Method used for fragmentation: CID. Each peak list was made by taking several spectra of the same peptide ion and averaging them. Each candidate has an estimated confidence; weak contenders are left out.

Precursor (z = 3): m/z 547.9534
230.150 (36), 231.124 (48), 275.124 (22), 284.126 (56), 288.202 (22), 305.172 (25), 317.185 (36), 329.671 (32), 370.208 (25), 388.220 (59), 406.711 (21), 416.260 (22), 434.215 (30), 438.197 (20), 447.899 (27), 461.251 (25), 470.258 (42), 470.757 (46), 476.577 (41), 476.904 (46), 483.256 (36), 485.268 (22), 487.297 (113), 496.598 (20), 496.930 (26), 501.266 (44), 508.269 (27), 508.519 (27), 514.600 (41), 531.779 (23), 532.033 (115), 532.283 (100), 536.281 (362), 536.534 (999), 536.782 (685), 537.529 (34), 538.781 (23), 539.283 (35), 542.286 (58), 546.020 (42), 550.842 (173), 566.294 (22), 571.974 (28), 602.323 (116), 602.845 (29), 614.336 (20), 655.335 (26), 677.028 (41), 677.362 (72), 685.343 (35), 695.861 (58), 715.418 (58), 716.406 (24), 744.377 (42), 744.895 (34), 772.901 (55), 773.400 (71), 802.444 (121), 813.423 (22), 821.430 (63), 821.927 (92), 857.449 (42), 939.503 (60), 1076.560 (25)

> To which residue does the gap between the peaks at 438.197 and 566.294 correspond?
A difference of 128.097 is observed; it matches lysine (K), residue mass 128.095.

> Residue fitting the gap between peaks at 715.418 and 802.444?
Subtraction gives 87.026, which matches the residue mass of serine (S) (87.032).

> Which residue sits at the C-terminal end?
Residue: arginine (R).

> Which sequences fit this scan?
PGPGEKHHSIDAQLR
Assignment confidence: 0.99

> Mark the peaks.
288.202 y2, 416.260 y3, 438.197 b5, 461.251 y8-H2O²⁺, 470.258 y8²⁺, 470.757 y8²⁺+i, 487.297 y4, 496.598 y13³⁺, 496.930 y13³⁺+i, 538.781 y9²⁺, 542.286 p-NH3³⁺, 566.294 b6, 602.323 y5, 685.343 b7-H2O, 695.861 y12²⁺, 715.418 y6, 744.377 y13²⁺, 772.901 y14²⁺, 773.400 y14²⁺+i, 802.444 y7, 821.430 p²⁺, 821.927 p²⁺+i, 939.503 y8, 1076.560 y9